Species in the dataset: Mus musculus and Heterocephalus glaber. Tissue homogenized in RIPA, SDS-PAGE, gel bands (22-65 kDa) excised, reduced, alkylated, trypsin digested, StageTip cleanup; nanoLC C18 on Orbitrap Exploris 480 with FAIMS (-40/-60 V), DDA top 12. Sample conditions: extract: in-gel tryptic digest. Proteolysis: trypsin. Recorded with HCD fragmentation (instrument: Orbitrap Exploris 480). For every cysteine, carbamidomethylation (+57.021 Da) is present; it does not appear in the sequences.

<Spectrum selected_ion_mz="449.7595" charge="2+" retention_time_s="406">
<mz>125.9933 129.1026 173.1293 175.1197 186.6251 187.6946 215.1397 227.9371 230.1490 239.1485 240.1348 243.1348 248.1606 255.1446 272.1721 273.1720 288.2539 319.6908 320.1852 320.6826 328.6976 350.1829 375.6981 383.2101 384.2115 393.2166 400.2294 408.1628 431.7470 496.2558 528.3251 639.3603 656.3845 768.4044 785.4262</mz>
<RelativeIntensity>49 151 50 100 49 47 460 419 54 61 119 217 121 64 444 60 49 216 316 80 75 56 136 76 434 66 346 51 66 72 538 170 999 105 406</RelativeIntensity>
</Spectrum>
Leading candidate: LEQKQPR [0.99]
Modifications: none; Molecular formula: C38H67N13O12; Monoisotopic mass: 897.5032 Da; Bond coverage: 6 of 6; Order not fixed by the main ion series: none
Labelled peaks: y1 = 175.1197; a2 = 215.1397; b2 = 243.1348; y2-17 = 255.1446; y2 = 272.1721; y5-17^2+ = 320.1852; y5^2+ = 328.6976; y6-18^2+ = 384.2115; y6^2+ = 393.2166; y3 = 400.2294; y4 = 528.3251; y5-17 = 639.3603; y5 = 656.3845; y6-17 = 768.4044; y6 = 785.4262